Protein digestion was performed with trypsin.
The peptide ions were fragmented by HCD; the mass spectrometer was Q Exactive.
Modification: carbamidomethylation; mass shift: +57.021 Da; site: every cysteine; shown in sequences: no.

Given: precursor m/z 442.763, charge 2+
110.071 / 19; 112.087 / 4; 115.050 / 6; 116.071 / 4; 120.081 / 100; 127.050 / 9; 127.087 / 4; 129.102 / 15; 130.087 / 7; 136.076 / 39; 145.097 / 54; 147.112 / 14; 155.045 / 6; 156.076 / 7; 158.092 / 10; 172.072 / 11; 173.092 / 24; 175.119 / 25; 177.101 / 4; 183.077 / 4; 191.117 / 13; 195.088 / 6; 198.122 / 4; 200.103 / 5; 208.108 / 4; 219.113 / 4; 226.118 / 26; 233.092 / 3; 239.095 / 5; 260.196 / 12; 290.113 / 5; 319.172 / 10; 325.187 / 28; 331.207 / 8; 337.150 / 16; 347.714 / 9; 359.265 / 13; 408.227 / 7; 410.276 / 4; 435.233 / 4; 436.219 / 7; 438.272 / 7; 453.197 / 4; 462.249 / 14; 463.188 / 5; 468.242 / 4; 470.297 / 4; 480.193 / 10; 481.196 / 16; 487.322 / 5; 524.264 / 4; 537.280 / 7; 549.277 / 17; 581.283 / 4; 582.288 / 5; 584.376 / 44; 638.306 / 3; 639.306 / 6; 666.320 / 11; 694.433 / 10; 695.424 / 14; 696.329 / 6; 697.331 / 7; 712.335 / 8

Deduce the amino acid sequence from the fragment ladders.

With a charge of 2+, the precursor at m/z 442.763 amounts to 883.511 Da as a neutral molecule.

y ions, from the C-terminus, starting at water plus a proton (19.018):
y1 147.112: +128.094 = K
y2 260.196: +113.084 = L/I
y3 359.265: +99.069 = V
y4 487.322: +128.057 = Q
y5 584.376: +97.054 = P
From the final y ion to the full peptide (MH+): 300.14 = a stretch of undetermined residues

Result: <gap 300.14>PQVLK, incomplete where a mass is shown. L = Leu or Ile.

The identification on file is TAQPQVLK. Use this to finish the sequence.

300.14: TAQ, 300.143 by calculation
Total: 883.513 Da calculated, 883.511 Da from the precursor.

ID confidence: very strong
Peak identities:
129.102 → y1-H2O
130.087 → y1-NH3
145.097 → a2
147.112 → y1
173.092 → b2
260.196 → y2
325.187 → PQV internal
359.265 → y3
438.272 → PQVL internal
470.297 → y4-NH3
487.322 → y4
584.376 → y5